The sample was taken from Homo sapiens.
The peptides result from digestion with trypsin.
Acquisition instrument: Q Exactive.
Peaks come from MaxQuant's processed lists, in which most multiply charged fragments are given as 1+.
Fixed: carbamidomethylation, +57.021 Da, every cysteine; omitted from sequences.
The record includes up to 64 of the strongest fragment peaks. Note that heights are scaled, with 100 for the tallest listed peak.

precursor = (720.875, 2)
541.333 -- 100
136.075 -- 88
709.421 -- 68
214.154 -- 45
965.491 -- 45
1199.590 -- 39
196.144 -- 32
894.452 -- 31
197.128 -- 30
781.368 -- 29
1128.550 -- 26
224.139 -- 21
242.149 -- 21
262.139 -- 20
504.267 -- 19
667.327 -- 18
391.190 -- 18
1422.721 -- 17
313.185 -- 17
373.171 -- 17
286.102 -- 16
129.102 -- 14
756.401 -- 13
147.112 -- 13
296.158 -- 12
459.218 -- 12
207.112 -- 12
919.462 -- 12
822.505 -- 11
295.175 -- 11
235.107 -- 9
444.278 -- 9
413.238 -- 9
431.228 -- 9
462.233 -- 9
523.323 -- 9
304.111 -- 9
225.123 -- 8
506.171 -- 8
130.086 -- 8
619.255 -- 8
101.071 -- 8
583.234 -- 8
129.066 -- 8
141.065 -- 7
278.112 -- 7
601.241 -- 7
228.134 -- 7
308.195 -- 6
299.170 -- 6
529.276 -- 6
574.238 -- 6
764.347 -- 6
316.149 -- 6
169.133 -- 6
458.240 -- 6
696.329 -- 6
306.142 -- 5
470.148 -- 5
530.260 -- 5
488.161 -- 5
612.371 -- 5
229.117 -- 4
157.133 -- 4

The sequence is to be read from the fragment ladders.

Precursor m/z = 720.875, charge = 2+, neutral mass = 1439.735 Da.

The y series is read from the C-terminus and starts from water plus a proton (19.018):
y1 147.112: +128.094 = K
y2 262.139: +115.027 = D
y4 504.267: +242.128 = perhaps E + L/I, or K + N (order unknown)
y5 667.327: +163.060 = Y
y6 781.368: +114.041 = N
y7 894.452: +113.084 = L/I
y8 965.491: +71.039 = A
y9 1128.550: +163.059 = Y
y10 1199.590: +71.040 = A
Difference between MH+ and the last y ion: 241.15 = perhaps L/I + Q (order unknown)

The b series goes from the N-terminus, and its starting value is a proton (1.007):
b2 242.149: +241.142 = perhaps L/I + Q (order unknown)
b3 313.185: +71.036 = A

Sequence with mass gaps: {241.142}AYALNY{242.128}DK. L = Leu or Ile.

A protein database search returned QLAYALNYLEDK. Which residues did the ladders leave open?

Gap 241.142 -> QL (241.143)
Gap 242.128 -> LE (242.127)
Whole peptide: calculated 1439.730 Da, measured 1439.735.

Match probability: 99%
What each peak is: 101.071 [a1] | 129.102 [y1-H2O] | 130.086 [y1-NH3] | 136.075 [imm Y] | 147.112 [y1] | 207.112 [AY-CO internal] | 214.154 [a2] | 224.139 [b2-H2O] | 225.123 [b2-NH3] | 228.134 [LN internal] | 235.107 [AY internal] | 242.149 [b2] | 262.139 [y2] | 278.112 [NY internal] | 295.175 [b3-H2O] | 296.158 [b3-NH3] | 299.170 [ALN internal] | 306.142 [AYA internal] | 313.185 [b3] | 373.171 [y3-H2O] | 458.240 [b4-H2O] | 459.218 [b4-NH3] | 462.233 [YALN internal] | 504.267 [y4] | 529.276 [b5-H2O] | 530.260 [b5-NH3] | 667.327 [y5] | 756.401 [b7-H2O] | 764.347 [y6-NH3] | 781.368 [y6] | 894.452 [y7] | 919.462 [b8-H2O] | 965.491 [y8] | 1128.550 [y9] | 1199.590 [y10]